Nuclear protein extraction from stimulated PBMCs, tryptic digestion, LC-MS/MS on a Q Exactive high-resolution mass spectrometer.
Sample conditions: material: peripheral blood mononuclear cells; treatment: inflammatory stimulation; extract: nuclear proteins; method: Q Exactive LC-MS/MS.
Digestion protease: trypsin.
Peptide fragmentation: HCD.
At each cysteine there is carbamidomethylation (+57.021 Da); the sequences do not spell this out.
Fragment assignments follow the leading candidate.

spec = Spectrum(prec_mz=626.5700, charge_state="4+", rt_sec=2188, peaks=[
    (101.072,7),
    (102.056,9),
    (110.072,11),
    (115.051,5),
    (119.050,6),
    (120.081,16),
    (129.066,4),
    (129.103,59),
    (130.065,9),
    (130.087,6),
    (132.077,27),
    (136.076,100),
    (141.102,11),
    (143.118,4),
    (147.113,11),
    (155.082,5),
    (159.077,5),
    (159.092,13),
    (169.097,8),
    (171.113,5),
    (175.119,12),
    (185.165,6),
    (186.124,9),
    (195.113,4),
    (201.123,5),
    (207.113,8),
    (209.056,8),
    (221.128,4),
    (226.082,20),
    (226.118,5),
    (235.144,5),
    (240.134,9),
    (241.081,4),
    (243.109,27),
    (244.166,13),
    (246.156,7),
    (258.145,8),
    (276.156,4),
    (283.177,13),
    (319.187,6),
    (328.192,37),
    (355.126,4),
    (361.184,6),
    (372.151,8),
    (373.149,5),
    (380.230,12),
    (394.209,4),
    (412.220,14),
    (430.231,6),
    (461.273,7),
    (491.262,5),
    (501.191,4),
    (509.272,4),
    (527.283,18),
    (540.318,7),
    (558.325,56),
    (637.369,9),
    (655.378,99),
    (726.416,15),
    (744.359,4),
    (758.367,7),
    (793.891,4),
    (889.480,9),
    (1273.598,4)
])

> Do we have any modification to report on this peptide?
No.

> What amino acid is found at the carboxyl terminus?
Lysine (K)

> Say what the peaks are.
147.113 [y1] | 276.156 [y2] | 461.273 [y4] | 558.325 [y5] | 655.378 [y6] | 328.192 [y6++] | 726.416 [y7] | 889.480 [y8] | 243.109 [b2] | 372.151 [b3] | 501.191 [b4] | 129.103 [y1-H2O] | 130.087 [y1-NH3] | 258.145 [y2-H2O] | 540.318 [y5-H2O] | 637.369 [y6-H2O] | 319.187 [y6-H2O++] | 226.082 [b2-NH3] | 355.126 [b3-NH3] | 141.102 [int AP-CO] | 143.118 [int GL-CO] | 155.082 [int PG] | 169.097 [int AP] | 171.113 [int GL] | 186.124 [int GK] | 195.113 [int PP] | 283.177 [int PGK] | 373.149 [int WEG] | 380.230 [int PPGK] | 412.220 [int PGKE] | 509.272 [int PPGKE] | 101.072 [immonium Q] | 102.056 [immonium E] | 136.076 [immonium Y] | 159.092 [immonium W]

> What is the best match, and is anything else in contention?
NQEEEKSGKWEGLVYAPPGKEK (almost certain, 99%)

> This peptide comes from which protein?
Thyroid hormone receptor-associated protein 3 (THRAP3, Q9Y2W1), residues 462 to 483.

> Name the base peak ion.
The peak at m/z 136.076 comes from immonium Y, that is, the immonium ion of tyrosine.

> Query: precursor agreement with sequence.
m/z (calc) = 626.5670; error = +4.7 ppm.